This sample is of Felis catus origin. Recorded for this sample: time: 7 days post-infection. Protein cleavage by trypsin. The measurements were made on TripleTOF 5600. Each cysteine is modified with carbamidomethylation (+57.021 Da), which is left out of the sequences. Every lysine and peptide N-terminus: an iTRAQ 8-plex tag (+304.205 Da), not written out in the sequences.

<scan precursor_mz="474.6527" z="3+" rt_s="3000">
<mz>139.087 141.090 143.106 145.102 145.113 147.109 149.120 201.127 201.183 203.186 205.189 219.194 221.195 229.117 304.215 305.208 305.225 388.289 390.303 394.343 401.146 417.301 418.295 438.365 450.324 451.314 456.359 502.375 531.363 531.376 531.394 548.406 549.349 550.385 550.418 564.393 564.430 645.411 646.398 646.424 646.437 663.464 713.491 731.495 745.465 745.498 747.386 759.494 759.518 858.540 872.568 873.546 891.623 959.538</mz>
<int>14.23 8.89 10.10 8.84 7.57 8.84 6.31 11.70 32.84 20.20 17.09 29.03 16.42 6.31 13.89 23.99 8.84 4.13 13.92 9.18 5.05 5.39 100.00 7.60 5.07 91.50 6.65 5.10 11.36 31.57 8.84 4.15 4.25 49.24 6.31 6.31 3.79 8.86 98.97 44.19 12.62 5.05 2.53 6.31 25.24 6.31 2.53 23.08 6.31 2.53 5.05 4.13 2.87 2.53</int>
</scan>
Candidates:
- LLDLLVK (80%)
- LIDLLVK (20%)
Fragment ions (top candidate):
* 229.117 = internal LD
* 305.208 = intact tag
* 390.303 = a1
* 418.295 = b1
* 451.314 = y1
* 531.376 = b2
* 550.385 = y2
* 646.398 = b3
* 646.437 = y3-NH3
* 663.464 = y3
* 731.495 = a4
* 759.494 = b4
* 759.518 = y4-NH3
* 872.568 = b5